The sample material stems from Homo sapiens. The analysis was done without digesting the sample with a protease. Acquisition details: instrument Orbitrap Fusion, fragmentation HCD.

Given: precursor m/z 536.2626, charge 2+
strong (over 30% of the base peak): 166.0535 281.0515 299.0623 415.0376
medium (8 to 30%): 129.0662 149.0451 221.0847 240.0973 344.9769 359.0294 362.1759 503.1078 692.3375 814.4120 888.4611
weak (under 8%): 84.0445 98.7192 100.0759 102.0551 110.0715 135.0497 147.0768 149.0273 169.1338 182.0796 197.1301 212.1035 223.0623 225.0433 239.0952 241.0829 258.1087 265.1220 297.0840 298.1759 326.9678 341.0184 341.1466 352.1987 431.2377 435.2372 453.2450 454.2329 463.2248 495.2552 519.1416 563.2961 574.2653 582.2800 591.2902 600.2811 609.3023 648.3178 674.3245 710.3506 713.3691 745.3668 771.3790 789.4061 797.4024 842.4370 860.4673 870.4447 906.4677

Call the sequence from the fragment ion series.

For precursor m/z 536.2626 and charge 2+: neutral mass 1070.511 Da.

The y series goes from the C-terminus, and its starting value is water plus a proton (19.018):
y1 166.0535: +147.0357 = M(+15.99)
y2 265.1220: +99.0685 = V
y3 362.1759: +97.0539 = P
y4 463.2248: +101.0489 = T
y5 600.2811: +137.0563 = H
y6 713.3691: +113.0880 = L/I
y7 814.4120: +101.0429 = T
Whole peptide (MH+) minus the last y ion: 257.11 = maybe A + W, or E + Q; order not shown

b fragments, read from the N-terminus, starting with one proton (1.007):
b2 258.1087: +257.1014 = maybe A + W, or E + Q; order not shown
b? 609.3023: +351.1936 = a gap that this step does not resolve
b? 710.3506: +101.0483 = T
b? 906.4677: +196.1171 = maybe P + V; order not shown
Spacing between the final b ion and MH+ minus water: 147.04 = M(+15.99)

Together the steps give {257.1014}TLHTPVM[Oxidation], with each open stretch written as its mass. L stands for leucine or isoleucine, which have the same mass.

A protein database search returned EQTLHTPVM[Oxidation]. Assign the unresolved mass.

257.1014 = EQ (calculated 257.101)
The peptide's calculated mass is 1070.507 Da.

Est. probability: 99%
Labelled peaks: imm(E-H2O) = 84.0445, a1 = 102.0551, imm(H) = 110.0715, y1 = 166.0535, b2-H2O = 240.0973, b2-NH3 = 241.0829, b2 = 258.1087, y2 = 265.1220, y3-CH4SO = 298.1759, b3-H2O = 341.1466, internal-TLH = 352.1987, y3 = 362.1759, internal-HTPV = 435.2372, internal-TLHT = 453.2450, b4-H2O = 454.2329, y4 = 463.2248, y5-H2O = 582.2800, b5-H2O = 591.2902, y5 = 600.2811, b5 = 609.3023, b6-H2O = 692.3375, b6 = 710.3506, y6 = 713.3691, y7 = 814.4120, b8-H2O = 888.4611, b8 = 906.4677